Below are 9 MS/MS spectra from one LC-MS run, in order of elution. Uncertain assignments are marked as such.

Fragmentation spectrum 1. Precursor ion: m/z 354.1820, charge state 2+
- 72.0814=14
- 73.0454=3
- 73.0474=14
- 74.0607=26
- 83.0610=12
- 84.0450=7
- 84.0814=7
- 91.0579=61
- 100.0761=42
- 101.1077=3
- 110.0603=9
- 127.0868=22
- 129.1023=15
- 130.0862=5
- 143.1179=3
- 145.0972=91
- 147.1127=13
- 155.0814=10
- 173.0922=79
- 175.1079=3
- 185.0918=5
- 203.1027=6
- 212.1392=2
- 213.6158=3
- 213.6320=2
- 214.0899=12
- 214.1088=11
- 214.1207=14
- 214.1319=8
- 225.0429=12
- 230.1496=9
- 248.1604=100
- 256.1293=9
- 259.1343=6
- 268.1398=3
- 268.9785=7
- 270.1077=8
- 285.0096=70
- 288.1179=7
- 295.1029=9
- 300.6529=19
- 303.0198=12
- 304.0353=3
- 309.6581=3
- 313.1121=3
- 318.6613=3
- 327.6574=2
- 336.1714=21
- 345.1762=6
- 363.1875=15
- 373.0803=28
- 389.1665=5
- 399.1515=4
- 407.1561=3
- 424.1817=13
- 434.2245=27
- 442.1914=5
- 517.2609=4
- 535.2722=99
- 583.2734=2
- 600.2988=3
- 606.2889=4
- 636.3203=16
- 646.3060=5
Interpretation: ATTADTK, high
Mods: none
Molecular formula: C28H50N8O13
Precursor error: -0.4 ppm
Explained intensity: 56%
Protein: 60S ribosomal protein L8 (CNAG_05555, J9VX05)
Fragment matches:
- 72.0814=14 = none
- 73.0454=3 = none
- 73.0474=14 = none
- 74.0607=26 = imm(T)
- 83.0610=12 = none
- 84.0450=7 = none
- 84.0814=7 = imm(K-NH3)
- 91.0579=61 = none
- 100.0761=42 = none
- 101.1077=3 = imm(K)
- 110.0603=9 = none
- 127.0868=22 = none
- 129.1023=15 = y1-H2O
- 130.0862=5 = y1-NH3
- 143.1179=3 = none
- 145.0972=91 = a2
- 147.1127=13 = y1
- 155.0814=10 = b2-H2O
- 173.0922=79 = b2
- 175.1079=3 = internal TT-CO
- 185.0918=5 = internal TT-H2O
- 203.1027=6 = internal TT
- 212.1392=2 = none
- 213.6158=3 = none
- 213.6320=2 = none
- 214.0899=12 = none
- 214.1088=11 = none
- 214.1207=14 = none
- 214.1319=8 = none
- 225.0429=12 = none
- 230.1496=9 = y2-H2O
- 248.1604=100 = y2
- 256.1293=9 = b3-H2O
- 259.1343=6 = y5-H2O++
- 268.1398=3 = y5++
- 268.9785=7 = none
- 270.1077=8 = internal TAD-H2O
- 285.0096=70 = none
- 288.1179=7 = internal TAD
- 295.1029=9 = none
- 300.6529=19 = none
- 303.0198=12 = none
- 304.0353=3 = none
- 309.6581=3 = y6-H2O++
- 313.1121=3 = none
- 318.6613=3 = y6++
- 327.6574=2 = none
- 336.1714=21 = none
- 345.1762=6 = b4
- 363.1875=15 = y3
- 373.0803=28 = none
- 389.1665=5 = internal TTAD
- 399.1515=4 = none
- 407.1561=3 = none
- 424.1817=13 = none
- 434.2245=27 = y4
- 442.1914=5 = b5-H2O
- 517.2609=4 = y5-H2O
- 535.2722=99 = y5
- 583.2734=2 = none
- 600.2988=3 = none
- 606.2889=4 = none
- 636.3203=16 = y6
- 646.3060=5 = none

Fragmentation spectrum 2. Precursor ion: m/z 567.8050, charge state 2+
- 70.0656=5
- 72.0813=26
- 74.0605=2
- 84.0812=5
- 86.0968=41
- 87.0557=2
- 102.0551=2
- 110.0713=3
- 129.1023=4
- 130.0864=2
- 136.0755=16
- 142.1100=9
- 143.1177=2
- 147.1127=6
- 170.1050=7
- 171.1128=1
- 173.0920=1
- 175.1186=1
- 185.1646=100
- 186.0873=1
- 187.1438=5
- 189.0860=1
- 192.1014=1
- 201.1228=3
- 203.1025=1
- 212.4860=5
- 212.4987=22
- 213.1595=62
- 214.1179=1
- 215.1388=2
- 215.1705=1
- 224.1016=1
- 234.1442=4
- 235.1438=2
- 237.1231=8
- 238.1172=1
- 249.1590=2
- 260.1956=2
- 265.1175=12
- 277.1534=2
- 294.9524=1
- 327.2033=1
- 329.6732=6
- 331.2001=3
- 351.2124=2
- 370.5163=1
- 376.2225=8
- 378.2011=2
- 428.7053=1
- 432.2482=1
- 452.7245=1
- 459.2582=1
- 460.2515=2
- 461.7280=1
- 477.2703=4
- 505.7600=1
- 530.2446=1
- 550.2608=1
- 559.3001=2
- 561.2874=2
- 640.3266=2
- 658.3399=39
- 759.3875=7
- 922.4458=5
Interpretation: VIYTPPTESK, high
Mods: none
Molecular formula: C52H83N11O17
Precursor error: -1.2 ppm
Explained intensity: 80%
Protein: Dihydroxyacetone kinase (CNAG_02799, J9VIA1)
Fragment matches:
- 70.0656=5 = imm(P)
- 72.0813=26 = imm(V)
- 74.0605=2 = imm(T)
- 84.0812=5 = imm(K-NH3)
- 86.0968=41 = imm(L/I)
- 87.0557=2 = none
- 102.0551=2 = imm(E)
- 110.0713=3 = none
- 129.1023=4 = y1-H2O
- 130.0864=2 = y1-NH3
- 136.0755=16 = imm(Y)
- 142.1100=9 = none
- 143.1177=2 = none
- 147.1127=6 = y1
- 170.1050=7 = none
- 171.1128=1 = none
- 173.0920=1 = none
- 175.1186=1 = none
- 185.1646=100 = a2
- 186.0873=1 = none
- 187.1438=5 = none
- 189.0860=1 = none
- 192.1014=1 = none
- 201.1228=3 = none
- 203.1025=1 = none
- 212.4860=5 = none
- 212.4987=22 = none
- 213.1595=62 = b2
- 214.1179=1 = none
- 215.1388=2 = none
- 215.1705=1 = none
- 224.1016=1 = none
- 234.1442=4 = y2
- 235.1438=2 = none
- 237.1231=8 = internal YT-CO
- 238.1172=1 = none
- 249.1590=2 = internal IY-CO
- 260.1956=2 = none
- 265.1175=12 = internal YT
- 277.1534=2 = internal IY
- 294.9524=1 = none
- 327.2033=1 = none
- 329.6732=6 = y6++
- 331.2001=3 = none
- 351.2124=2 = none
- 370.5163=1 = none
- 376.2225=8 = b3
- 378.2011=2 = internal IYT
- 428.7053=1 = none
- 432.2482=1 = none
- 452.7245=1 = y8-H2O++
- 459.2582=1 = b4-H2O
- 460.2515=2 = none
- 461.7280=1 = y8++
- 477.2703=4 = b4
- 505.7600=1 = none
- 530.2446=1 = none
- 550.2608=1 = none
- 559.3001=2 = none
- 561.2874=2 = y5
- 640.3266=2 = y6-H2O
- 658.3399=39 = y6
- 759.3875=7 = y7
- 922.4458=5 = y8

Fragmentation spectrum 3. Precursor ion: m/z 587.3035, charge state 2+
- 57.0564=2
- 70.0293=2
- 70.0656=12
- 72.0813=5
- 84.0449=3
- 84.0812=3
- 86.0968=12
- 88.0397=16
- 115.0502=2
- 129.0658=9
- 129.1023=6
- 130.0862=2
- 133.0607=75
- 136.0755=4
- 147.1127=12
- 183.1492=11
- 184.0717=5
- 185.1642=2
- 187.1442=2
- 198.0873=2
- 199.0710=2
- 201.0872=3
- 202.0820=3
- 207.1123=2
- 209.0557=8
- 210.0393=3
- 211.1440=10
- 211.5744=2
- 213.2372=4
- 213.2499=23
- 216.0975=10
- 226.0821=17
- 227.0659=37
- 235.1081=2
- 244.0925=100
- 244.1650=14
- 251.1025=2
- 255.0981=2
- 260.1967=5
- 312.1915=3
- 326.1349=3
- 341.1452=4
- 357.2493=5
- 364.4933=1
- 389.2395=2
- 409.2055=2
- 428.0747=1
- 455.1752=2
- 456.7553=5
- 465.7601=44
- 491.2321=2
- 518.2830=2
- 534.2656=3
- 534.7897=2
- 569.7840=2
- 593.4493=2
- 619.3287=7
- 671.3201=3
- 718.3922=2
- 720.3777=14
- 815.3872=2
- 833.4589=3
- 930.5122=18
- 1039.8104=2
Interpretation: DQPLTTEELK, high
Mods: none
Molecular formula: C50H84N12O20
Precursor error: -0.0 ppm
Explained intensity: 64%
Protein: Phosphoketolase (CNAG_06923, J9VR37)
Fragment matches:
- 57.0564=2 = none
- 70.0293=2 = none
- 70.0656=12 = imm(P)
- 72.0813=5 = none
- 84.0449=3 = imm(E-H2O)
- 84.0812=3 = imm(K-NH3)
- 86.0968=12 = imm(L/I)
- 88.0397=16 = a1
- 115.0502=2 = none
- 129.0658=9 = none
- 129.1023=6 = y1-H2O
- 130.0862=2 = y1-NH3
- 133.0607=75 = none
- 136.0755=4 = none
- 147.1127=12 = y1
- 183.1492=11 = internal PL-CO
- 184.0717=5 = none
- 185.1642=2 = none
- 187.1442=2 = none
- 198.0873=2 = none
- 199.0710=2 = none
- 201.0872=3 = none
- 202.0820=3 = none
- 207.1123=2 = none
- 209.0557=8 = none
- 210.0393=3 = none
- 211.1440=10 = internal PL
- 211.5744=2 = none
- 213.2372=4 = none
- 213.2499=23 = none
- 216.0975=10 = a2
- 226.0821=17 = b2-H2O
- 227.0659=37 = b2-NH3
- 235.1081=2 = none
- 244.0925=100 = b2
- 244.1650=14 = none
- 251.1025=2 = none
- 255.0981=2 = none
- 260.1967=5 = y2
- 312.1915=3 = internal PLT
- 326.1349=3 = none
- 341.1452=4 = b3
- 357.2493=5 = none
- 364.4933=1 = none
- 389.2395=2 = y3
- 409.2055=2 = none
- 428.0747=1 = none
- 455.1752=2 = none
- 456.7553=5 = y8-H2O++
- 465.7601=44 = y8++
- 491.2321=2 = none
- 518.2830=2 = y4
- 534.2656=3 = none
- 534.7897=2 = none
- 569.7840=2 = none
- 593.4493=2 = none
- 619.3287=7 = y5
- 671.3201=3 = internal PLTTEE
- 718.3922=2 = none
- 720.3777=14 = y6
- 815.3872=2 = none
- 833.4589=3 = y7
- 930.5122=18 = y8
- 1039.8104=2 = none

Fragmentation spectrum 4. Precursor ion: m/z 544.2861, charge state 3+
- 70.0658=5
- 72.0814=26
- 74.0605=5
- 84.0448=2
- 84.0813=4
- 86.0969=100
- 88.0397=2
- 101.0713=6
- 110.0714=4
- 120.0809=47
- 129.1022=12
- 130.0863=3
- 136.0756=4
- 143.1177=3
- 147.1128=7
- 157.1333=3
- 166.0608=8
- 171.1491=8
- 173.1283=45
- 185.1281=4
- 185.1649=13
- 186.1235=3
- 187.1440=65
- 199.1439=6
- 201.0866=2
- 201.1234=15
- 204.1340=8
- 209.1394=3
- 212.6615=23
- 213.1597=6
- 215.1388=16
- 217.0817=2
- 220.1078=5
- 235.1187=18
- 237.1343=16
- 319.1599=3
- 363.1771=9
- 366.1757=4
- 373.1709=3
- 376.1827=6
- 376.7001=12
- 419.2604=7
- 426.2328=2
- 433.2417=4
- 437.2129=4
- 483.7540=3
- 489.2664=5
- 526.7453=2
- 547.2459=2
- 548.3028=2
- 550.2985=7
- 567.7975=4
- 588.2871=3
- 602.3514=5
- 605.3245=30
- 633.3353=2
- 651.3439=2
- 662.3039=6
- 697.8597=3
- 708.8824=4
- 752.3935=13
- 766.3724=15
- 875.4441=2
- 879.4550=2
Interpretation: VHEALTDIFGESGKK, high
Mods: none
Molecular formula: C72H115N19O24
Precursor error: +0.1 ppm
Explained intensity: 65%
Protein: Phosphotransferase (CNAG_05480, J9VWU8)
Fragment matches:
- 70.0658=5 = none
- 72.0814=26 = imm(V)
- 74.0605=5 = y1++
- 84.0448=2 = imm(E-H2O)
- 84.0813=4 = imm(K-NH3)
- 86.0969=100 = imm(L/I)
- 88.0397=2 = imm(D)
- 101.0713=6 = none
- 110.0714=4 = imm(H)
- 120.0809=47 = imm(F)
- 129.1022=12 = y1-H2O
- 130.0863=3 = y1-NH3
- 136.0756=4 = none
- 143.1177=3 = none
- 147.1128=7 = y1
- 157.1333=3 = internal AL-CO
- 166.0608=8 = none
- 171.1491=8 = none
- 173.1283=45 = none
- 185.1281=4 = internal AL
- 185.1649=13 = none
- 186.1235=3 = internal GK
- 187.1440=65 = internal LT-CO
- 199.1439=6 = none
- 201.0866=2 = internal EA
- 201.1234=15 = none
- 204.1340=8 = none
- 209.1394=3 = a2
- 212.6615=23 = none
- 213.1597=6 = none
- 215.1388=16 = internal LT
- 217.0817=2 = internal TD
- 220.1078=5 = none
- 235.1187=18 = none
- 237.1343=16 = b2
- 319.1599=3 = none
- 363.1771=9 = none
- 366.1757=4 = b3
- 373.1709=3 = none
- 376.1827=6 = none
- 376.7001=12 = y7++
- 419.2604=7 = y4
- 426.2328=2 = none
- 433.2417=4 = y8++
- 437.2129=4 = b4
- 483.7540=3 = none
- 489.2664=5 = none
- 526.7453=2 = none
- 547.2459=2 = none
- 548.3028=2 = y5
- 550.2985=7 = b5
- 567.7975=4 = none
- 588.2871=3 = none
- 602.3514=5 = none
- 605.3245=30 = y6
- 633.3353=2 = y12++
- 651.3439=2 = b6
- 662.3039=6 = none
- 697.8597=3 = y13++
- 708.8824=4 = none
- 752.3935=13 = y7
- 766.3724=15 = b7
- 875.4441=2 = none
- 879.4550=2 = b8

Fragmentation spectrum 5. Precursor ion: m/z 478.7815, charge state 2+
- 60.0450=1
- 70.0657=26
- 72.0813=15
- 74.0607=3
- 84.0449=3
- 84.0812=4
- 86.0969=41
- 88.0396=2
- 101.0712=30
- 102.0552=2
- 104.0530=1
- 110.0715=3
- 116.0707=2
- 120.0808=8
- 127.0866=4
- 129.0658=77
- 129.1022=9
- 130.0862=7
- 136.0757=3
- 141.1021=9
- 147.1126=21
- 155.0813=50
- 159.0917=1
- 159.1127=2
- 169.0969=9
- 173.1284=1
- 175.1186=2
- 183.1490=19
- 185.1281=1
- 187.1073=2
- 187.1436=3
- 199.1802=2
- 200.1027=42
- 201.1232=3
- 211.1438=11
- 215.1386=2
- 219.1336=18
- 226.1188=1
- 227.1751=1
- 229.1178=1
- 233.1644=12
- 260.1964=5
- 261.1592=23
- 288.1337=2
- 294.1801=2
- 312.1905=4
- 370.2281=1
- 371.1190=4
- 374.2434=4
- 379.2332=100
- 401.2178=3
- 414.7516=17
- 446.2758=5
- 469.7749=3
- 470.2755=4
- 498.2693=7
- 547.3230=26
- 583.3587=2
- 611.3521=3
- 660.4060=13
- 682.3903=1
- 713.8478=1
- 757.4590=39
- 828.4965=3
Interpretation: GAAGVAAALQK, medium
Fragment matches:
- 60.0450=1 = none
- 70.0657=26 = none
- 72.0813=15 = imm(V)
- 74.0607=3 = none
- 84.0449=3 = imm(Q-NH3)
- 84.0812=4 = imm(K-NH3)
- 86.0969=41 = imm(L/I)
- 88.0396=2 = none
- 101.0712=30 = a2
- 102.0552=2 = none
- 104.0530=1 = none
- 110.0715=3 = none
- 116.0707=2 = none
- 120.0808=8 = none
- 127.0866=4 = none
- 129.0658=77 = b2
- 129.1022=9 = y1-H2O
- 130.0862=7 = y1-NH3
- 136.0757=3 = none
- 141.1021=9 = none
- 147.1126=21 = y1
- 155.0813=50 = none
- 159.0917=1 = none
- 159.1127=2 = none
- 169.0969=9 = none
- 173.1284=1 = none
- 175.1186=2 = none
- 183.1490=19 = none
- 185.1281=1 = internal AL
- 187.1073=2 = none
- 187.1436=3 = none
- 199.1802=2 = none
- 200.1027=42 = b3
- 201.1232=3 = none
- 211.1438=11 = none
- 215.1386=2 = none
- 219.1336=18 = none
- 226.1188=1 = none
- 227.1751=1 = none
- 229.1178=1 = none
- 233.1644=12 = none
- 260.1964=5 = none
- 261.1592=23 = none
- 288.1337=2 = none
- 294.1801=2 = none
- 312.1905=4 = none
- 370.2281=1 = none
- 371.1190=4 = none
- 374.2434=4 = none
- 379.2332=100 = y8++
- 401.2178=3 = none
- 414.7516=17 = y9++
- 446.2758=5 = none
- 469.7749=3 = prec-H2O++
- 470.2755=4 = a7
- 498.2693=7 = b7
- 547.3230=26 = none
- 583.3587=2 = none
- 611.3521=3 = none
- 660.4060=13 = none
- 682.3903=1 = b9
- 713.8478=1 = none
- 757.4590=39 = y8
- 828.4965=3 = y9

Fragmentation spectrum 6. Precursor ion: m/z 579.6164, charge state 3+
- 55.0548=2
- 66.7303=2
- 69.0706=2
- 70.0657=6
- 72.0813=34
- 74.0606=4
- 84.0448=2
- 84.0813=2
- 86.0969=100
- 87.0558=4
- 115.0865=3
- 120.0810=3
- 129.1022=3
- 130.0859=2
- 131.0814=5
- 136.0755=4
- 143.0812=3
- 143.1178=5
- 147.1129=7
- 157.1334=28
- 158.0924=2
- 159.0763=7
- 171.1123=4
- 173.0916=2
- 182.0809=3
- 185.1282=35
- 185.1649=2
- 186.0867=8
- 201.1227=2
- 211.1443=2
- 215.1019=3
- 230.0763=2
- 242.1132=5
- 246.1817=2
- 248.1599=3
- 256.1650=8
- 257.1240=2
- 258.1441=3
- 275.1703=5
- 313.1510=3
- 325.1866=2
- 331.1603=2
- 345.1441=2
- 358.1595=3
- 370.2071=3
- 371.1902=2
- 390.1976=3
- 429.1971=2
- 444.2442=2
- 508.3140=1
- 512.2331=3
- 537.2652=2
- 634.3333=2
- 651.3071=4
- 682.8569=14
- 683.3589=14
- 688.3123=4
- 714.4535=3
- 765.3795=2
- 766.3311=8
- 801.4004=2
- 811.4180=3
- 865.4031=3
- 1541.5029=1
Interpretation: ASTALEDIAVDNFDQK, high
Mods: none
Molecular formula: C74H117N19O29
Precursor error: +0.5 ppm
Explained intensity: 74%
Protein: Hsp60-like protein (CNAG_03891, J9VJ21)
Fragment matches:
- 55.0548=2 = none
- 66.7303=2 = none
- 69.0706=2 = none
- 70.0657=6 = none
- 72.0813=34 = imm(V)
- 74.0606=4 = y1++
- 84.0448=2 = imm(E-H2O)
- 84.0813=2 = imm(K-NH3)
- 86.0969=100 = imm(L/I)
- 87.0558=4 = imm(N)
- 115.0865=3 = none
- 120.0810=3 = imm(F)
- 129.1022=3 = y1-H2O
- 130.0859=2 = y1-NH3
- 131.0814=5 = a2
- 136.0755=4 = none
- 143.0812=3 = none
- 143.1178=5 = internal AV-CO
- 147.1129=7 = y1
- 157.1334=28 = internal AL-CO
- 158.0924=2 = none
- 159.0763=7 = b2
- 171.1123=4 = internal AV
- 173.0916=2 = internal TA
- 182.0809=3 = none
- 185.1282=35 = internal AL
- 185.1649=2 = none
- 186.0867=8 = none
- 201.1227=2 = none
- 211.1443=2 = none
- 215.1019=3 = internal VD
- 230.0763=2 = internal DN
- 242.1132=5 = b3-H2O
- 246.1817=2 = none
- 248.1599=3 = none
- 256.1650=8 = none
- 257.1240=2 = none
- 258.1441=3 = y2-NH3
- 275.1703=5 = y2
- 313.1510=3 = b4-H2O
- 325.1866=2 = none
- 331.1603=2 = b4
- 345.1441=2 = none
- 358.1595=3 = internal LED
- 370.2071=3 = none
- 371.1902=2 = none
- 390.1976=3 = y3
- 429.1971=2 = internal ALED
- 444.2442=2 = b5
- 508.3140=1 = none
- 512.2331=3 = none
- 537.2652=2 = y4
- 634.3333=2 = none
- 651.3071=4 = y5
- 682.8569=14 = none
- 683.3589=14 = none
- 688.3123=4 = b7
- 714.4535=3 = none
- 765.3795=2 = none
- 766.3311=8 = y6
- 801.4004=2 = b8
- 811.4180=3 = none
- 865.4031=3 = y7
- 1541.5029=1 = none

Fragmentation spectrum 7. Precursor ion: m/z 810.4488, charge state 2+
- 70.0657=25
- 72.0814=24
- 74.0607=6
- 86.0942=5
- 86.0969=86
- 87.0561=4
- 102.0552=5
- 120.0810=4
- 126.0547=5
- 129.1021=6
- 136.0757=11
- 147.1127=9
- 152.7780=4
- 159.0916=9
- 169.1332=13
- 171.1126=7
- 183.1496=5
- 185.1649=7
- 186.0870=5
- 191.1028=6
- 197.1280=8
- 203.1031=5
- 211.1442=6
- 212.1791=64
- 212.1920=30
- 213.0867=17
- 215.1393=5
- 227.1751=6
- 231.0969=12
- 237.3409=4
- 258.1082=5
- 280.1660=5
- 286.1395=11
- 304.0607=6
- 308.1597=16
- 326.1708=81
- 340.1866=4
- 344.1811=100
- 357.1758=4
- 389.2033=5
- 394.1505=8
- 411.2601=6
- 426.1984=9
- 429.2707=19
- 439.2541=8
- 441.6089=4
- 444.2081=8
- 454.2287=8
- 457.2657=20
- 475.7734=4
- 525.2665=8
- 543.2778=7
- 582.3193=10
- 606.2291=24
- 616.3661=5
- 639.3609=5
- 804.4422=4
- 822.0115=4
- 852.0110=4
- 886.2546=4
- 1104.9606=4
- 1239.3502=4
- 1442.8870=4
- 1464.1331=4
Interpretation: ETLLPVYTSVGEAIK, fairly high
Mods: none
Molecular formula: C74H122N16O24
Precursor error: +0.8 ppm
Explained intensity: 63%
Protein: ATP-citrate synthase (CNAG_04640, J9W0K1)
Fragment matches:
- 70.0657=25 = imm(P)
- 72.0814=24 = imm(V)
- 74.0607=6 = imm(T)
- 86.0942=5 = none
- 86.0969=86 = imm(L/I)
- 87.0561=4 = none
- 102.0552=5 = a1
- 120.0810=4 = none
- 126.0547=5 = none
- 129.1021=6 = y1-H2O
- 136.0757=11 = imm(Y)
- 147.1127=9 = y1
- 152.7780=4 = none
- 159.0916=9 = none
- 169.1332=13 = internal PV-CO
- 171.1126=7 = none
- 183.1496=5 = internal LP-CO
- 185.1649=7 = none
- 186.0870=5 = none
- 191.1028=6 = none
- 197.1280=8 = internal PV
- 203.1031=5 = a2
- 211.1442=6 = internal LP
- 212.1791=64 = none
- 212.1920=30 = none
- 213.0867=17 = b2-H2O
- 215.1393=5 = internal TL
- 227.1751=6 = internal LL
- 231.0969=12 = b2
- 237.3409=4 = none
- 258.1082=5 = internal GEA
- 280.1660=5 = none
- 286.1395=11 = internal VGE
- 304.0607=6 = none
- 308.1597=16 = none
- 326.1708=81 = b3-H2O
- 340.1866=4 = none
- 344.1811=100 = b3
- 357.1758=4 = internal VGEA
- 389.2033=5 = none
- 394.1505=8 = none
- 411.2601=6 = none
- 426.1984=9 = none
- 429.2707=19 = a4
- 439.2541=8 = b4-H2O
- 441.6089=4 = none
- 444.2081=8 = none
- 454.2287=8 = none
- 457.2657=20 = b4
- 475.7734=4 = none
- 525.2665=8 = none
- 543.2778=7 = none
- 582.3193=10 = y11++
- 606.2291=24 = none
- 616.3661=5 = y6
- 639.3609=5 = none
- 804.4422=4 = y8
- 822.0115=4 = none
- 852.0110=4 = none
- 886.2546=4 = none
- 1104.9606=4 = none
- 1239.3502=4 = none
- 1442.8870=4 = none
- 1464.1331=4 = none

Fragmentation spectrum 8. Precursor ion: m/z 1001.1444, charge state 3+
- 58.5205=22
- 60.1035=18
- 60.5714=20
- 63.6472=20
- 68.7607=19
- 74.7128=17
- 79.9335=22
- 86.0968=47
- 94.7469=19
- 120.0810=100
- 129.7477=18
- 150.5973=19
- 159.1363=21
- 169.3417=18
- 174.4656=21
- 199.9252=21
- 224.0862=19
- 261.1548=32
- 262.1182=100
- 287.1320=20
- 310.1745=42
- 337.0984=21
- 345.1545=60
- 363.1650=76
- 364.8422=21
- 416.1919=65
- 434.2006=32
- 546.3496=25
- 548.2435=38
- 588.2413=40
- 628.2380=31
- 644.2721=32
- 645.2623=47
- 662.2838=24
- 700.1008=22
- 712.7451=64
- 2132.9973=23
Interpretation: FNTANGGPAPEDVTNAIHEIADSIQEYK, low
Fragment matches:
- 58.5205=22 = none
- 60.1035=18 = none
- 60.5714=20 = none
- 63.6472=20 = none
- 68.7607=19 = none
- 74.7128=17 = none
- 79.9335=22 = none
- 86.0968=47 = imm(L/I)
- 94.7469=19 = none
- 120.0810=100 = imm(F)
- 129.7477=18 = none
- 150.5973=19 = none
- 159.1363=21 = none
- 169.3417=18 = none
- 174.4656=21 = none
- 199.9252=21 = none
- 224.0862=19 = none
- 261.1548=32 = none
- 262.1182=100 = b2
- 287.1320=20 = internal NTA
- 310.1745=42 = y2
- 337.0984=21 = none
- 345.1545=60 = b3-H2O
- 363.1650=76 = b3
- 364.8422=21 = none
- 416.1919=65 = b4-H2O
- 434.2006=32 = b4
- 546.3496=25 = none
- 548.2435=38 = b5
- 588.2413=40 = b6-NH3
- 628.2380=31 = none
- 644.2721=32 = b7-H2O
- 645.2623=47 = b7-NH3
- 662.2838=24 = b7
- 700.1008=22 = none
- 712.7451=64 = none
- 2132.9973=23 = none

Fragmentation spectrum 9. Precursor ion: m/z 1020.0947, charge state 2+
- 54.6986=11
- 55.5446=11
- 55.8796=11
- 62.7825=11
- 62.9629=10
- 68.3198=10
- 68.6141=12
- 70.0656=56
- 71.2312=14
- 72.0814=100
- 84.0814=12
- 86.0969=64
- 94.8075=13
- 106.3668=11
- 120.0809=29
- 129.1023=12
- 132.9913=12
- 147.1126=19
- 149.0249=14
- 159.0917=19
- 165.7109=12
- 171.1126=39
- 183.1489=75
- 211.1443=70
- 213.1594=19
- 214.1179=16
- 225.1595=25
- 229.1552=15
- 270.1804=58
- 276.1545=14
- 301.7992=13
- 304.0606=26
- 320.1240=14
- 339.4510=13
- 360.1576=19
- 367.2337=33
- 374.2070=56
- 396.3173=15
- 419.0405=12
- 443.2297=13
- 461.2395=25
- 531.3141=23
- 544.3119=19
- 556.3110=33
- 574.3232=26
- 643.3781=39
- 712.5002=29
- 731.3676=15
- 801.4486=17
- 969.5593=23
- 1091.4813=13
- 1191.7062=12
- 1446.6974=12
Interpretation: GLVPIYSINIPLVEAALEK, fairly high
Mods: none
Molecular formula: C96H159N21O27
Precursor error: +1.7 ppm
Explained intensity: 46%
Protein: 5'/3'-nucleotidase SurE (CNAG_00146, J9VE23)
Fragment matches:
- 54.6986=11 = none
- 55.5446=11 = none
- 55.8796=11 = none
- 62.7825=11 = none
- 62.9629=10 = none
- 68.3198=10 = none
- 68.6141=12 = none
- 70.0656=56 = imm(P)
- 71.2312=14 = none
- 72.0814=100 = imm(V)
- 84.0814=12 = imm(K-NH3)
- 86.0969=64 = imm(L/I)
- 94.8075=13 = none
- 106.3668=11 = none
- 120.0809=29 = none
- 129.1023=12 = y1-H2O
- 132.9913=12 = none
- 147.1126=19 = y1
- 149.0249=14 = none
- 159.0917=19 = none
- 165.7109=12 = none
- 171.1126=39 = b2
- 183.1489=75 = none
- 211.1443=70 = none
- 213.1594=19 = none
- 214.1179=16 = none
- 225.1595=25 = none
- 229.1552=15 = none
- 270.1804=58 = b3
- 276.1545=14 = y2
- 301.7992=13 = none
- 304.0606=26 = none
- 320.1240=14 = none
- 339.4510=13 = none
- 360.1576=19 = none
- 367.2337=33 = b4
- 374.2070=56 = internal PIY
- 396.3173=15 = none
- 419.0405=12 = none
- 443.2297=13 = none
- 461.2395=25 = internal PIYS
- 531.3141=23 = y5
- 544.3119=19 = none
- 556.3110=33 = none
- 574.3232=26 = internal PIYSI
- 643.3781=39 = b6
- 712.5002=29 = none
- 731.3676=15 = none
- 801.4486=17 = none
- 969.5593=23 = y9
- 1091.4813=13 = none
- 1191.7062=12 = none
- 1446.6974=12 = none

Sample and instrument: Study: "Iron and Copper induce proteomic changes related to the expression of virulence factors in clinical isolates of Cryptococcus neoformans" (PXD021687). Species sampled: Cryptococcus neoformans VNI. Recorded for this sample: strain: clinical isolate 2807 (VNI); material: cytoplasmic protein extract of yeast cells; medium: minimal medium. For digestion, trypsin was used. Instrument | Q Exactive HF.